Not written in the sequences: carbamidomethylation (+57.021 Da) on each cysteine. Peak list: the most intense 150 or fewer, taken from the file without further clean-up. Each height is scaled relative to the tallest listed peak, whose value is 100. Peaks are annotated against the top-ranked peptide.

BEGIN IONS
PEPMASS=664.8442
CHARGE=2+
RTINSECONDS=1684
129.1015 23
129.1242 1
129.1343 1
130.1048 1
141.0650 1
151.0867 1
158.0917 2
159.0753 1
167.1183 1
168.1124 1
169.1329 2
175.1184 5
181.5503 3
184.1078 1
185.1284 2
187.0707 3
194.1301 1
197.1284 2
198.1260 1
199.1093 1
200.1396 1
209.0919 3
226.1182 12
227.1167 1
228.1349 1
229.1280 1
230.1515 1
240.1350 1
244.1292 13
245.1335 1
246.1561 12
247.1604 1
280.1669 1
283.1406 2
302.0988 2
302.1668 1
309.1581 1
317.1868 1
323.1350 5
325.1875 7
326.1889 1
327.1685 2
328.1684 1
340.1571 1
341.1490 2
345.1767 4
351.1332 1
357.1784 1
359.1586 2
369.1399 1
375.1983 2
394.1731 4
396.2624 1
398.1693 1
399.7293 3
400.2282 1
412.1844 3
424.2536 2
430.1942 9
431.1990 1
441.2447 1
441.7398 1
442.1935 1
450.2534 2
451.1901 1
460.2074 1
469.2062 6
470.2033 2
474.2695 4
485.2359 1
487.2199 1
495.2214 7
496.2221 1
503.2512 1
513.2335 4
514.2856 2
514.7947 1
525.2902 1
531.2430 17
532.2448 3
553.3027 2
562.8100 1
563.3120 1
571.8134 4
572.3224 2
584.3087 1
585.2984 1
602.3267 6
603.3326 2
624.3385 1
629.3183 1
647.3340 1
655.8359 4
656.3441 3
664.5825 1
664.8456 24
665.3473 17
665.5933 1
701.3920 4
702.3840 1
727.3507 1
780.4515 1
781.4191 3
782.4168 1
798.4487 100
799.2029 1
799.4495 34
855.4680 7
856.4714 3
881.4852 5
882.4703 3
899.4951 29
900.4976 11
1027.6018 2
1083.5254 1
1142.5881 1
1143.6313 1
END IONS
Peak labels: 141.07 b2-H2O+, 158.09 y1-NH3+, 159.08 b2+, 175.12 y1+, 229.13 y2-NH3+, 246.16 y2+, 247.16 y2+ isotope, 341.15 b4-H2O+, 359.16 b4+, 412.18 b5-H2O+, 430.19 b5+, 431.20 b5+ isotope, 441.74 y8-NH3++, 450.25 y8++, 469.21 b6-H2O+, 487.22 b6+, 655.84 parent-H2O++, 664.85 parent++, 665.35 parent++ isotope, 882.47 y8-NH3+, 899.50 y8+, 900.50 y8+ isotope, 1083.53 b11+
Ranked matches:
  SAAEAGGVFHRAR (confidence 99%)
Elemental formula: C56H89N21O17
Precursor error: -0.5 ppm
Matched intensity: 28%
Bond coverage: 6 of 12
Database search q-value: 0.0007
Source protein: Serine/threonine-protein phosphatase CPPED1 (CPPED1, Q9BRF8)
Residues: 2-14
Species: Homo sapiens
Observed mass: 1327.674 Da

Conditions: The sample was taken from Homo sapiens. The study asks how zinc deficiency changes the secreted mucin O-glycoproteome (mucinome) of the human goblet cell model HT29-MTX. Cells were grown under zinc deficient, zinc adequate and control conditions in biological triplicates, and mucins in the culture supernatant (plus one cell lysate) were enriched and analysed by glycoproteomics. Enzymatic digestion was performed using trypsin. Acquisition: HCD on Orbitrap Eclipse.